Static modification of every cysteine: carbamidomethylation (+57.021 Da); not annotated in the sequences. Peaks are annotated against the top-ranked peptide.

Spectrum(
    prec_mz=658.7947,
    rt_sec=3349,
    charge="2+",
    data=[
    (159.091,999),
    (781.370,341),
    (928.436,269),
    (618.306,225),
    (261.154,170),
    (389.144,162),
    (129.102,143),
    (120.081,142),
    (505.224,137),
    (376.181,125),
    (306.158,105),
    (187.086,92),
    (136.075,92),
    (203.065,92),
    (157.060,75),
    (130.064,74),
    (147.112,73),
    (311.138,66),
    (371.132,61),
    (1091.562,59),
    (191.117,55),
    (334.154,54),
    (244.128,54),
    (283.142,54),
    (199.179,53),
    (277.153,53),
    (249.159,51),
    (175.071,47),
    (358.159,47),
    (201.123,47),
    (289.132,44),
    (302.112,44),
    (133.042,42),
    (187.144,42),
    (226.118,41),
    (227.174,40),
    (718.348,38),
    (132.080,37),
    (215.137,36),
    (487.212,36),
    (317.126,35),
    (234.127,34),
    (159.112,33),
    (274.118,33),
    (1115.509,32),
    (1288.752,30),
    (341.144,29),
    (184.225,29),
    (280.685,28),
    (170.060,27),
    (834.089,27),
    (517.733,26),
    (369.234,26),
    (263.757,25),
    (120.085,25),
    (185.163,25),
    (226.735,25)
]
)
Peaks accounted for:
imm. F	120.081
y1-H2O	129.102
imm. Y	136.075
y1	147.112
imm. W	159.091
a2	175.071
b2	203.065
y2-NH3	244.128
int. YL-CO	249.159
y2	261.154
int. DW-CO	274.118
int. YL	277.153
int. FY-CO	283.142
int. DW	302.112
int. WF-CO	306.158
int. FY	311.138
int. WF	334.154
int. LED	358.159
b3-H2O	371.132
y3	376.181
b3	389.144
y4-H2O	487.212
y4	505.224
y5	618.306
y6	781.370
y7	928.436
Call: SDWFYLEDNK 0.99
Molecular formula: C61H81N13O20
Calculated mass: 1315.5721 Da
Bond coverage: 8 of 9
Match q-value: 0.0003
Stretches of unproven order: S1-D2

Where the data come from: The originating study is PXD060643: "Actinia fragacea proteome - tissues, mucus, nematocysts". The biological source of the sample is Actinia fragacea. Sample details: extract: SDT buffer protein extract, trypsin digest. Proteolysis: trypsin. Tandem mass spectra were obtained on Q Exactive HF.